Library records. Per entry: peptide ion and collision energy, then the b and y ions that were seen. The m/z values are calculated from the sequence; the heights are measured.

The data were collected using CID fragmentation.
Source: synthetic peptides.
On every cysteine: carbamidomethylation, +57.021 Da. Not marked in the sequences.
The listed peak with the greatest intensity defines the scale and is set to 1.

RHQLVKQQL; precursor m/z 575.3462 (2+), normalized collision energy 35
260.16 0.070 y_2 | 294.17 0.110 b_2 | 381.74 0.020 b_6++ |
388.22 0.080 y_3 | 422.23 0.130 b_3 | 428.77 0.020 y_7++ |
445.77 0.280 b_7++ | 497.30 0.020 y_8++ | 509.80 0.770 b_8++ |
516.31 0.480 y_4 | 535.31 0.260 b_4 | 615.38 0.110 y_5 |
634.38 1.000 b_5 | 728.47 0.070 y_6 | 762.47 0.770 b_6 |
856.53 0.040 y_7 | 890.53 0.380 b_7 | 993.58 0.050 y_8

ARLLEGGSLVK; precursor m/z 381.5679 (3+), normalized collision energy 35
147.11 0.060 y_1 | 223.65 0.030 y_4++ | 227.66 0.070 b_4++ |
228.15 0.080 b_2 | 246.18 0.080 y_2 | 252.16 0.040 y_5++ |
280.67 0.300 y_6++ | 292.18 1.000 b_5++ | 320.69 0.120 b_6++ |
341.23 0.080 b_3 | 345.20 0.120 y_7++ | 349.20 0.040 b_7++ |
359.27 0.070 y_3 | 392.72 0.030 b_8++ | 446.30 0.080 y_4 |
449.26 0.080 b_9++ | 454.31 0.410 b_4 | 458.28 0.010 y_9++ |
498.80 0.050 b_10++ | 503.32 0.110 y_5 | 560.34 0.810 y_6 |
583.36 0.270 b_5 | 640.38 0.020 b_6 | 689.38 0.090 y_7

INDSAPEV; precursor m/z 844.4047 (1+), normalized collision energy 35
343.16 0.050 b_3 | 344.18 1.000 y_3 | 415.22 0.060 y_4 |
501.23 0.420 b_5 | 502.25 0.030 y_5 | 598.28 0.020 b_6 |
617.28 0.030 y_6 | 727.33 0.210 b_7

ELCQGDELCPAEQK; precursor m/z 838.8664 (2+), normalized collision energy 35
275.17 0.023 y_2 | 403.16 0.023 b_3 | 404.21 0.047 y_3 |
475.25 0.012 y_4 | 531.22 0.035 b_4 | 545.25 0.035 y_9++ |
572.30 0.535 y_5 | 573.76 0.081 y_10++ | 588.24 0.047 b_5 |
703.27 0.116 b_6 | 717.80 0.302 y_12++ | 732.33 1.000 y_6 |
774.35 0.267 y_13++ | 832.31 0.023 b_7 | 845.42 0.116 y_7 |
945.40 0.465 b_8 | 974.46 0.116 y_8 | 1089.49 0.058 y_9 |
1105.43 0.198 b_9 | 1146.51 0.221 y_10 | 1202.48 0.023 b_10 |
1273.52 0.047 b_11 | 1274.57 0.070 y_11 | 1402.56 0.047 b_12 |
1434.60 0.023 y_12 | 1530.62 0.047 b_13

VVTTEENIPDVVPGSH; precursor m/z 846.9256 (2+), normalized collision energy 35
300.13 0.010 y_3 | 397.18 0.430 y_4 | 496.25 0.170 y_5 |
530.28 0.020 b_5 | 595.32 0.020 y_6 | 659.32 0.020 b_6 |
710.35 0.020 y_7 | 747.86 0.030 y_14++ | 773.37 0.040 b_7 |
807.40 1.000 y_8 | 886.45 0.480 b_8 | 920.48 0.050 y_9 |
983.50 0.010 b_9 | 1034.53 0.060 y_10 | 1098.53 0.020 b_10 |
1163.57 0.060 y_11 | 1197.60 0.150 b_11 | 1292.61 0.020 y_12 |
1296.67 0.360 b_12 | 1393.66 0.020 y_13

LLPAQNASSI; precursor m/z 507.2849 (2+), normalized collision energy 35
219.13 0.107 y_2 | 227.18 0.107 b_2 | 306.17 0.107 y_3 |
377.20 0.107 y_4 | 395.27 0.071 b_4 | 491.25 0.286 y_5 |
523.32 0.179 b_5 | 619.30 0.071 y_6 | 637.37 0.107 b_6 |
708.40 0.214 b_7 | 787.39 0.250 y_8 | 795.44 0.179 b_8 |
882.47 1.000 b_9 | 900.48 0.071 y_9

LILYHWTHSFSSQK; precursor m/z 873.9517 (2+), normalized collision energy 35
340.26 0.080 b_3 | 362.20 0.060 y_3 | 449.24 0.130 y_4 |
503.32 0.030 b_4 | 532.79 0.010 b_8++ | 554.26 0.030 y_9++ |
576.30 0.040 b_9++ | 596.30 0.150 y_5 | 622.79 0.310 y_10++ |
640.38 0.310 b_5 | 649.84 0.040 b_10++ | 683.34 0.380 y_6 |
693.35 0.120 b_11++ | 704.33 0.480 y_11++ | 736.87 0.110 b_12++ |
760.87 0.860 y_12++ | 800.90 0.340 b_13++ | 817.41 0.130 y_13++ |
820.39 0.370 y_7 | 826.46 0.320 b_6 | 921.44 0.640 y_8 |
927.51 0.170 b_7 | 1064.57 0.190 b_8 | 1107.52 1.000 y_9 |
1151.60 0.110 b_9 | 1244.58 0.650 y_10 | 1298.67 0.120 b_10 |
1385.70 0.060 b_11 | 1407.64 0.160 y_11 | 1472.73 0.030 b_12 |
1520.73 0.080 y_12 | 1600.79 0.020 b_13

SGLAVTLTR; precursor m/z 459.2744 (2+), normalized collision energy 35
175.12 0.150 y_1 | 258.14 0.350 b_3 | 276.17 0.160 y_2 |
329.18 0.460 b_4 | 330.71 0.020 y_6++ | 387.25 0.240 y_7++ |
389.25 0.230 y_3 | 415.76 0.100 y_8++ | 428.25 0.670 b_5 |
490.30 1.000 y_4 | 529.30 0.140 b_6 | 589.37 0.790 y_5 |
642.38 0.090 b_7 | 660.40 0.590 y_6 | 743.43 0.050 b_8 |
773.49 0.040 y_7

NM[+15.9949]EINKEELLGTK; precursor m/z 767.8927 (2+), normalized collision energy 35
248.16 0.065 y_2 | 262.09 0.194 b_2 | 305.18 0.419 y_3 |
373.68 0.065 b_6++ | 391.13 0.290 b_3 | 418.27 0.258 y_4 |
459.27 0.065 y_8++ | 504.21 0.226 b_4 | 531.35 0.323 y_5 |
559.26 0.065 b_9++ | 572.83 0.097 y_10++ | 615.81 0.161 b_10++ |
618.26 0.129 b_5 | 637.35 0.355 y_11++ | 644.32 0.032 b_11++ |
660.39 0.387 y_6 | 694.84 0.161 b_12++ | 710.87 0.355 y_12++ |
746.35 0.226 b_6 | 789.44 0.516 y_7 | 875.39 0.129 b_7 |
917.53 0.387 y_8 | 1004.44 0.258 b_8 | 1031.57 1.000 y_9 |
1117.52 0.226 b_9 | 1144.66 0.516 y_10 | 1230.60 0.323 b_10 |
1273.70 0.484 y_11 | 1287.62 0.097 b_11 | 1388.67 0.129 b_12

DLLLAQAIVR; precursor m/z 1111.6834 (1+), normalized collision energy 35
342.20 0.020 b_3 | 455.29 0.020 b_4 | 458.31 0.010 y_4 |
526.32 0.040 b_5 | 586.37 0.010 y_5 | 654.38 0.020 b_6 |
657.40 0.020 y_6 | 725.42 0.110 b_7 | 770.49 0.020 y_7 |
838.50 0.030 b_8 | 883.57 0.030 y_8 | 996.66 1.000 y_9